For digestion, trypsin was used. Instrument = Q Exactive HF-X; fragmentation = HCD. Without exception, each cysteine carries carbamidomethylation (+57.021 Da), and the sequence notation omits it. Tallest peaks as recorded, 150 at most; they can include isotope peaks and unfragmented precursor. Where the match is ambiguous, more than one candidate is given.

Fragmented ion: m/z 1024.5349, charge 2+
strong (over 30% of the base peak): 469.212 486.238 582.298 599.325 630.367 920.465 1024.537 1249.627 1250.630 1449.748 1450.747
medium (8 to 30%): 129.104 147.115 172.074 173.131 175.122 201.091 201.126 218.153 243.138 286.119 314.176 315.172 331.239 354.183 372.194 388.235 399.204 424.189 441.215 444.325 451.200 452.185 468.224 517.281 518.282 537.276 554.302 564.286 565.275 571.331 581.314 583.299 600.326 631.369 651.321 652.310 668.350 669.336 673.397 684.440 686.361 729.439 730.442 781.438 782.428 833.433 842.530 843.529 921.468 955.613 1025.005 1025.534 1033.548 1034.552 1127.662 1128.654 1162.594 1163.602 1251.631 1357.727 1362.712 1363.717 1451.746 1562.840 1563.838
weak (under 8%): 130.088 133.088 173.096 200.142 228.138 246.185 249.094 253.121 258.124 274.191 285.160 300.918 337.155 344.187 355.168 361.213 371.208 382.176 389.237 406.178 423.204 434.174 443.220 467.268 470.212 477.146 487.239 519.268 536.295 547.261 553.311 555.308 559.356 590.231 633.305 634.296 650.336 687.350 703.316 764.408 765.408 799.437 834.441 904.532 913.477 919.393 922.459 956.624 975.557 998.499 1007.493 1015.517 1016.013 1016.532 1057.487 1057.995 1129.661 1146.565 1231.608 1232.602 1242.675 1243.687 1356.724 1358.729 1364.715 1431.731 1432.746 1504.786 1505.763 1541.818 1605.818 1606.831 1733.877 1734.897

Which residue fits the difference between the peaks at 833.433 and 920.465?
The residue matching the gap of 87.032 is serine (S), residue mass 87.032.

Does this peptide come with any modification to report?
None to report.

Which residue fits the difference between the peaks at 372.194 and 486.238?
The step is 114.044; asparagine (N) has residue mass 114.043 and matches it.

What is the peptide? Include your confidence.
SLNGNISISELSCNDLLAK
Confidence: 99%
Alternatives: none

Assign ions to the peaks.
129.10 (y1-H2O+), 130.09 (y1-NH3+), 147.12 (y1+), 172.07 (int(NG)), 173.13 (a2+), 200.14 (y2-H2O+), 201.13 (b2+), 218.15 (y2+), 228.14 (int(LN)), 243.14 (int(EL)), 285.16 (int(LNG)), 286.12 (int(NGN)), 315.17 (b3+), 331.24 (y3+), 354.18 (b4-H2O+), 355.17 (b4-NH3+), 372.19 (b4+), 399.20 (int(LNGN)), 444.33 (y4+), 468.22 (b5-H2O+), 469.21 (b5-NH3+), 470.21 (b5-NH3+ isotope), 477.15 (int(SCND)), 486.24 (b5+), 487.24 (b5+ isotope), 517.28 (y9++), 559.36 (y5+), 571.33 (a6+), 581.31 (b6-H2O+), 582.30 (b6-NH3+), 583.30 (b6-NH3+ isotope), 599.33 (b6+), 600.33 (b6+ isotope), 668.35 (b7-H2O+), 669.34 (b7-NH3+), 673.40 (y6+), 686.36 (b7+), 781.44 (b8-H2O+), 799.44 (b8+), 833.43 (y7+), 834.44 (y7+ isotope), 920.47 (y8+), 921.47 (y8+ isotope), 998.50 (b10-NH3+), 1015.52 (b10+), 1024.54 (precursor++), 1033.55 (y9+), 1034.55 (y9+ isotope), 1162.59 (y10+), 1163.60 (y10+ isotope), 1231.61 (y11-H2O+), 1232.60 (y11-NH3+), 1249.63 (y11+), 1250.63 (y11+ isotope), 1251.63 (y11+ 2nd isotope), 1362.71 (y12+), 1363.72 (y12+ isotope), 1364.72 (y12+ 2nd isotope), 1431.73 (y13-H2O+), 1432.75 (y13-H2O+ isotope), 1449.75 (y13+), 1450.75 (y13+ isotope), 1451.75 (y13+ 2nd isotope), 1562.84 (y14+), 1563.84 (y14+ isotope)
Likely interfering peptide: AEIETM(ox)NDGDILVLENVR/2 at m/z 1024.02, with 175.12 (y1+), 201.09 (b2+), 274.19 (y2+), 314.18 (b3+), 388.24 (y3+), 443.22 (b4+), 630.37 (y5+), 729.44 (y6+), 955.61 (y8+), 1127.66 (y10+), 1356.72 (y12+)